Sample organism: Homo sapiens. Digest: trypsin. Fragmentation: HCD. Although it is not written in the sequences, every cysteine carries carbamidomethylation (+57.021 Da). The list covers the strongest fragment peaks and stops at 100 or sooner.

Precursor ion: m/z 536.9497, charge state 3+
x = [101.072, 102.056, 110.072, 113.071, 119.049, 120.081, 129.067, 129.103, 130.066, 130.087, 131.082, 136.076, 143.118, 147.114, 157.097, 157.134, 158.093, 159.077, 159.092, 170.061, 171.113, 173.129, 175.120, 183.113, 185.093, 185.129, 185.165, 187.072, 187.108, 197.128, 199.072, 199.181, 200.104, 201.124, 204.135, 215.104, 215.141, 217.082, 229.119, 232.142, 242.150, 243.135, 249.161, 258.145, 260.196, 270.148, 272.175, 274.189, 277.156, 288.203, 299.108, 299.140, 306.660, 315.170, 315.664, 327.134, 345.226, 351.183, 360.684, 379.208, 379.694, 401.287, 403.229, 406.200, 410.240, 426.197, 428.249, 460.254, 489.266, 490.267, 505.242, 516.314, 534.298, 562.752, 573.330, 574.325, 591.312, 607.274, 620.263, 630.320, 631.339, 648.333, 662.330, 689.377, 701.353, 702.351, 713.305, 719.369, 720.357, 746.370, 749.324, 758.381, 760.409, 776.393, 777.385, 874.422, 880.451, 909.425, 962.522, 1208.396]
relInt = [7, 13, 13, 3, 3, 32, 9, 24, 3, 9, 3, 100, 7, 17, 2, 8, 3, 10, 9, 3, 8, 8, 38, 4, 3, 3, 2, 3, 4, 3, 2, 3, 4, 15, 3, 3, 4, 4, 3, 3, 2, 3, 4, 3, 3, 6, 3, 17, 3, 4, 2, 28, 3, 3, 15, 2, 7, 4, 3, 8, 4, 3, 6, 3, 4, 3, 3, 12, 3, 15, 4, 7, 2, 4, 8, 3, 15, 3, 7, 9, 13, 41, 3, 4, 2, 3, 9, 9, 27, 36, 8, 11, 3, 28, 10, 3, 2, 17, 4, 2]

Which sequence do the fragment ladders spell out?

Precursor (3+) at m/z 536.9497: neutral mass 1607.827 Da.

The y ions, taken from the C-terminus, build up from water plus a proton (19.018):
y1 175.120: +156.102 = R
y2 274.189: +99.069 = V
y3 403.229: +129.040 = E
y4 490.267: +87.038 = S
y6 648.333: +158.066 = a gap that could be A + S, or G + T
y7 719.369: +71.036 = A
y8 776.393: +57.024 = G
From the last y ion to the intact peptide (MH+): 832.44 = a stretch of undetermined residues

Stepping through the b ions from the N-terminus, beginning from a proton (1.007):
b ion 187.072: +186.065 = a gap that could be W, or A + D, or E + G
b ion 315.170: +128.098 = K
b ion 428.249: +113.079 = L/I
b ion 591.312: +163.063 = Y
b ion 720.357: +129.045 = E

Between the cleavages of b 720.357 and y 776.393, by the precursor mass: 113.09 = L/I

Reading, N- to C-terminus: (186.065 Da)KLYELGA(158.066 Da)SEVR (unresolved stretches are given as masses). L is written for L/I.

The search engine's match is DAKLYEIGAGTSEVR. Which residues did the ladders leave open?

DA accounts for the 186.065 gap (calc. 186.064).
GT accounts for the 158.066 gap (calc. 158.069).
Whole peptide: calculated 1607.816 Da, measured 1607.827.

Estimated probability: 99%
Assigned peaks:
  175.120 y1
  274.189 y2
  403.229 y3
  490.267 y4
  648.333 y6
  719.369 y7
  776.393 y8
  187.072 b2
  315.170 b3
  428.249 b4
  591.312 b5
  720.357 b6
  360.684 b6++
  158.093 y1-NH3
  630.320 y6-H2O
  315.664 y6-H2O++
  701.353 y7-H2O
  351.183 y7-H2O++
  758.381 y8-H2O
  379.694 y8-H2O++
  410.240 b4-H2O
  702.351 b6-H2O
  159.077 a2
  101.072 int GA-CO
  129.067 int GA
  143.118 int IG-CO
  171.113 int IG
  199.072 int SE-H2O
  201.124 int EV-CO
  215.141 int EI-CO
  217.082 int SE
  229.119 int EV
  242.150 int IGA
  243.135 int EI
  249.161 int LY-CO
  277.156 int LY
  406.200 int LYE
  102.056 E immonium
  136.076 Y immonium